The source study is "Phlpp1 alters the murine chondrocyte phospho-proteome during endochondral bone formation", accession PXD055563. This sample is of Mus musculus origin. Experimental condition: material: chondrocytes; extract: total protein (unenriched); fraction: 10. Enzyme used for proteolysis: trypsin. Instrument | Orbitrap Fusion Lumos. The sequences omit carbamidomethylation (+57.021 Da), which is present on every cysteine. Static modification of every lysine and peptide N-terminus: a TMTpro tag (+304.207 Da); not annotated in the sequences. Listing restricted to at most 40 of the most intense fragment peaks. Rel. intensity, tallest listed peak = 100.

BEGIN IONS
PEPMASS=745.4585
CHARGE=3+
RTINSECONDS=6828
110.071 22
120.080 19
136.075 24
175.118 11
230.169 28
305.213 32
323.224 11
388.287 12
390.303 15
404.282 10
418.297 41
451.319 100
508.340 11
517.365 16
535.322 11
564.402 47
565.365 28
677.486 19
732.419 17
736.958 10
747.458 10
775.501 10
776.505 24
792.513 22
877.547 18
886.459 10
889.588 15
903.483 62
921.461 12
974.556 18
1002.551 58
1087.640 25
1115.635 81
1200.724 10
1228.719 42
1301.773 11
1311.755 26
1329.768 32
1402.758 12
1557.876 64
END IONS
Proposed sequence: RESPEVLLTLDILK (99%)
Modified residues: only the fixed ones
Theoretical neutral mass: 2233.3543 Da
Matched intensity: 63%
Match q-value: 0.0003
Source protein: Cytoplasmic dynein 1 heavy chain 1 (Dync1h1, Q9JHU4)
Identified fragments:
305.213 intact tag
451.319 y1+
564.402 y2+
677.486 y3+
792.513 y4+
886.459 b5-NH3+
903.483 b5+
974.556 a6+
1002.551 b6+
1087.640 a7+
1115.635 b7+
1200.724 a8+
1228.719 b8+
1301.773 a9+
1311.755 b9-H2O+
1329.768 b9+
1557.876 b11+